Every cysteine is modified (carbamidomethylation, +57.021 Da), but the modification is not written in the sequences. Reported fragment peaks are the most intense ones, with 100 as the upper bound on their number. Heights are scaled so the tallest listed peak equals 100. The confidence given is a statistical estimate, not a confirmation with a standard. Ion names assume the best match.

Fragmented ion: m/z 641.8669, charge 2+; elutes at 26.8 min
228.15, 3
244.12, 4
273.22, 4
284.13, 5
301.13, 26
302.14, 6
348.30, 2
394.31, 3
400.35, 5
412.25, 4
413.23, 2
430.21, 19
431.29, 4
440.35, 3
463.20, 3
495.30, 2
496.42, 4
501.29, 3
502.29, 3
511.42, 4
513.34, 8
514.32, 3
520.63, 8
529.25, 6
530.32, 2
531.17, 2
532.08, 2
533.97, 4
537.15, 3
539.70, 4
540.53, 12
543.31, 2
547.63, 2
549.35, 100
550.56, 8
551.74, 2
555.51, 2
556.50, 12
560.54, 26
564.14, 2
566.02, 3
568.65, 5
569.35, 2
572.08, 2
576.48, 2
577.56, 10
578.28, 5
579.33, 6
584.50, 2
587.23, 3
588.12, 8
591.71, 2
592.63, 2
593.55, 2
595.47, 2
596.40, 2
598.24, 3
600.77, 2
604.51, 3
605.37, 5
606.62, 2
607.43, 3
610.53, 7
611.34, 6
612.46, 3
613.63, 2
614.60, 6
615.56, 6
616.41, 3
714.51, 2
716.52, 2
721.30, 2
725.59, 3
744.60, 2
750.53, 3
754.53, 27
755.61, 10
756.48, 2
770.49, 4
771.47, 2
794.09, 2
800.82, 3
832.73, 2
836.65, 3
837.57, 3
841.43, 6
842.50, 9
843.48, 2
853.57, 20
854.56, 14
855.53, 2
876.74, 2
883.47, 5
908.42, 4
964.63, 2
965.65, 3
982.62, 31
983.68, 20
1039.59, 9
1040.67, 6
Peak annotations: 244.12 -> y2, 273.22 -> a2, 301.13 -> b2, 400.35 -> y3, 412.25 -> b3-H2O, 430.21 -> b3, 431.29 -> b3 13C, 495.30 -> y4-H2O, 501.29 -> a4, 513.34 -> y4, 514.32 -> y4 13C, 529.25 -> b4, 530.32 -> b4 13C, 560.54 -> y9(2+), 754.53 -> y6, 755.61 -> y6 13C, 770.49 -> b6, 771.47 -> b6 13C, 853.57 -> y7, 854.56 -> y7 13C, 883.47 -> b7, 964.63 -> y8-H2O, 982.62 -> y8, 983.68 -> y8 13C, 1039.59 -> b8, 1040.67 -> b8 13C
Best match: YHEVLQLRPK, almost certain, 99%
Modifications: none; Calculated monoisotopic mass: 1281.7194 Da; Share of listed intensity explained: 42%; Backbone bonds with an ion: 7 of 9; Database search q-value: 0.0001; From protein: Platelet-derived growth factor C (PDGFC, Q9NRA1); Organism: Homo sapiens; Stretches of unproven order: L5-Q6, P9-K10

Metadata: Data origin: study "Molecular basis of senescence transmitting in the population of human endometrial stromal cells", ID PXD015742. Taxon: Homo sapiens. Recorded for this sample: strain: endometrial stromal cells from menstrual blood; material: conditioned medium (secretome); treatment: sublethal H2O2 oxidative stress (senescent); time: 7 days after oxidative stress; medium: serum-free DMEM/F12, 16 h conditioning. Protease: trypsin. The experiment used LTQ Orbitrap Velos as its mass spectrometer. Fragment masses are of low resolution, good to about 0.5 m/z.